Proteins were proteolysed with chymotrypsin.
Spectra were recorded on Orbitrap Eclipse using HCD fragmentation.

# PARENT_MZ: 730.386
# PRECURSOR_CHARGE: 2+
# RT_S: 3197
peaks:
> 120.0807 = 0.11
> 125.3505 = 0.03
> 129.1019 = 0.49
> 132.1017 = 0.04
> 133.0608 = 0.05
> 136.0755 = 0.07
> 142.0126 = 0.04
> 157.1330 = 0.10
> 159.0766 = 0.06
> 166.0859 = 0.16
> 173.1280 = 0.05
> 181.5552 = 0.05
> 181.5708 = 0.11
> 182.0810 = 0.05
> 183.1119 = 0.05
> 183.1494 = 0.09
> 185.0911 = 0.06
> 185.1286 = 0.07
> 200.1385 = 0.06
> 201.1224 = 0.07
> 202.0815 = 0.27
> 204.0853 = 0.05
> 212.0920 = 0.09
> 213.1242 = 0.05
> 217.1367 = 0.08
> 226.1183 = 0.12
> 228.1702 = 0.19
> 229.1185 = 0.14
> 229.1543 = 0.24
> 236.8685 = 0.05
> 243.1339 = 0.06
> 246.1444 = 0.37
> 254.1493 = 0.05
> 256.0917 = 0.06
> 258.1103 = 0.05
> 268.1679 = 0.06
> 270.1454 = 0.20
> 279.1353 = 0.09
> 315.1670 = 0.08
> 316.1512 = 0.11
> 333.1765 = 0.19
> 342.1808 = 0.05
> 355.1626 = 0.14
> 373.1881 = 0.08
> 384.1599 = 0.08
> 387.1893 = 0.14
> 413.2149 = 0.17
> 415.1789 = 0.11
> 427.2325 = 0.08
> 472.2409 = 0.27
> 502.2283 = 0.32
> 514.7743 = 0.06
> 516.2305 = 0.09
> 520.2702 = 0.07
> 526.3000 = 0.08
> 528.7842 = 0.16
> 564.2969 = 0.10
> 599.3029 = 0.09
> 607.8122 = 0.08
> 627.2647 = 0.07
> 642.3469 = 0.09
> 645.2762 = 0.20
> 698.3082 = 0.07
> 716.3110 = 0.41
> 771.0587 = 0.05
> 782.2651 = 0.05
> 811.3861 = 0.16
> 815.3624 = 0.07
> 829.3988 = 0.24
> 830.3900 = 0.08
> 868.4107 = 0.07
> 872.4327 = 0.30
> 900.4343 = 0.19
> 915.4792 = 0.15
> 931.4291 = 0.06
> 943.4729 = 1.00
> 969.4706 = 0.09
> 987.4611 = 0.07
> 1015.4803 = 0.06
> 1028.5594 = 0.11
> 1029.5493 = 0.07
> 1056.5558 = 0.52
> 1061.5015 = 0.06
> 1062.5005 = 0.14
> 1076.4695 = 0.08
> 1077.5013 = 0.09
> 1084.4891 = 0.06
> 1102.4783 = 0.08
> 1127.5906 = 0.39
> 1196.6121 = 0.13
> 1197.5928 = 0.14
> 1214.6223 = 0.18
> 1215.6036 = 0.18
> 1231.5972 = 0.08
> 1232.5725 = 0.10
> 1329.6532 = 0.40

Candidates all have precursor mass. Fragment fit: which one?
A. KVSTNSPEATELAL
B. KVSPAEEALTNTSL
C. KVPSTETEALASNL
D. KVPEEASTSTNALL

Answer: C
The b and y ions that match come to 2 for A, 2 for B, 14 for C and 3 for D.

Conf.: 99%
Fragment matches:
132.1017: y1
228.1702: b2
229.1185: y2-NH3
246.1444: y2
315.1670: y3-H2O
316.1512: y3-NH3
333.1765: y3
387.1893: y4-NH3
415.1789: int PSTE
472.2409: b9(2+)
516.2305: int PSTET
520.2702: b10-NH3(2+)
528.7842: b10(2+)
564.2969: b11(2+)
599.3029: b12-NH3(2+)
607.8122: b12(2+)
642.3469: b6
645.2762: int PSTETE
872.4327: b8
915.4792: a9
943.4729: b9
1028.5594: a10
1056.5558: b10
1127.5906: b11
1196.6121: b12-H2O
1197.5928: b12-NH3
1214.6223: b12